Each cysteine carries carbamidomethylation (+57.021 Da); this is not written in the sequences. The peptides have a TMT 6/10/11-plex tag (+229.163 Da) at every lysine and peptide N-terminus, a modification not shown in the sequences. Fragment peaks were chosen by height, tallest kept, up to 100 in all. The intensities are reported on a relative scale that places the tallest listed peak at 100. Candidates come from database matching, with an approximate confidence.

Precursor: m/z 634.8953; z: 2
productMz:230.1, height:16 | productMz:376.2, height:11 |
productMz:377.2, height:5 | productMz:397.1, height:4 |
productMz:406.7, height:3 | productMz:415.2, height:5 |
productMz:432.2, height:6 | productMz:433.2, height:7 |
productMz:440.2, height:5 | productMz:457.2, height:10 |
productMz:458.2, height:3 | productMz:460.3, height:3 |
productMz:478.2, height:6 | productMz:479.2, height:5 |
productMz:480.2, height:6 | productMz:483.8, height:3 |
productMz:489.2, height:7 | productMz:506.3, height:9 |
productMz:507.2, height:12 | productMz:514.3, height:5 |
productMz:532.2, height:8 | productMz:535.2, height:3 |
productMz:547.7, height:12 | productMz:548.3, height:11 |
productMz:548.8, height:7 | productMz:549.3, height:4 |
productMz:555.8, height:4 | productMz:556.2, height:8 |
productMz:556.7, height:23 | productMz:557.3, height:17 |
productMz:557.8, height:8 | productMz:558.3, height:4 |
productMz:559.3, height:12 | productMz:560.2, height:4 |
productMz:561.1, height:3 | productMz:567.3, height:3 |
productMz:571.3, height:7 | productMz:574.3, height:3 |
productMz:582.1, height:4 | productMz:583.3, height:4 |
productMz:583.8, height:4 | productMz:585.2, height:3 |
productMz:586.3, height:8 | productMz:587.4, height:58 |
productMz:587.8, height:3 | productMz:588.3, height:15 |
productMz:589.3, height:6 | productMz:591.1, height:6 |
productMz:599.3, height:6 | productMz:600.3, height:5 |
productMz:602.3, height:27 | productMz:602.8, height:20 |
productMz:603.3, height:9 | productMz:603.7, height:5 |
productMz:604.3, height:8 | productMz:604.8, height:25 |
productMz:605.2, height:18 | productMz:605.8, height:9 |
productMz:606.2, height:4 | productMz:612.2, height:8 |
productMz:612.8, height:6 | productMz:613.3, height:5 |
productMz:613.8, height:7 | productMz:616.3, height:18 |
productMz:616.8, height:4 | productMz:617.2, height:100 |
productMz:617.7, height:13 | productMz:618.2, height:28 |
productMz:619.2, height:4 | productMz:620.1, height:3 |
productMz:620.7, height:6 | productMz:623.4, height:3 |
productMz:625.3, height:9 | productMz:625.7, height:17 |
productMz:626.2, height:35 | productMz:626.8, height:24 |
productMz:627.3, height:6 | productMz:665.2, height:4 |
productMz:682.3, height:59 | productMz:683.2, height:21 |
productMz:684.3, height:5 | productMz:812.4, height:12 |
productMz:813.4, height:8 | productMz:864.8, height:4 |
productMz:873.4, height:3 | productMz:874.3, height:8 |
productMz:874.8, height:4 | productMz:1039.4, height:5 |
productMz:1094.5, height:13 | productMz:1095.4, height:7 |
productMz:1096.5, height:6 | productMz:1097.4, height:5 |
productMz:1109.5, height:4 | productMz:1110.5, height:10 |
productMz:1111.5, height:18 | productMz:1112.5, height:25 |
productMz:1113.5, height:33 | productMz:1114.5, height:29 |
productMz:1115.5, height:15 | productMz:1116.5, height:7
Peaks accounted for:
y4-NH3: 440.2
y4: 457.2
y4 iso1: 458.2
a1: 559.3
y5: 585.2
b1: 587.4
parent-H2O^2: 626.2
y6: 682.3
y6 iso1: 683.2
b3: 812.4
b3 iso1: 813.4
b6: 1094.5
b6 iso1: 1095.4
Possible identities:
1) KPQPGQR - 90%
PTMs: only the fixed ones; Chemical formula: C50[13C]8H99N15[15N]2O14; Monoisotopic mass: 1267.7766 Da; Protein match: Arf-GAP with coiled-coil, ANK repeat and PH domain-containing protein 2 (ACAP2, Q15057); Position in protein: 490-496; Measured neutral mass: 1267.776 Da

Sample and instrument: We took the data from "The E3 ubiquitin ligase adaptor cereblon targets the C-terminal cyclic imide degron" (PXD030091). Species listed for the study: Homo sapiens and Bos taurus. The study maps C-terminal cyclic imide post-translational modifications in proteins and tests whether the E3 ligase adaptor cereblon recognises them as degrons. Proteomes of tissues (red blood cells, bovine lens) and human cell lines were profiled by TMT-labelled quantitative proteomics to see how cereblon regulates these modifications globally. Experimental condition: strain: MM.1S; material: cells. The peptides come from proteins digested with trypsin. Spectra were acquired by CID fragmentation; the instrument was Orbitrap Fusion Lumos. The fragment scans are low resolution (about ±0.5 m/z).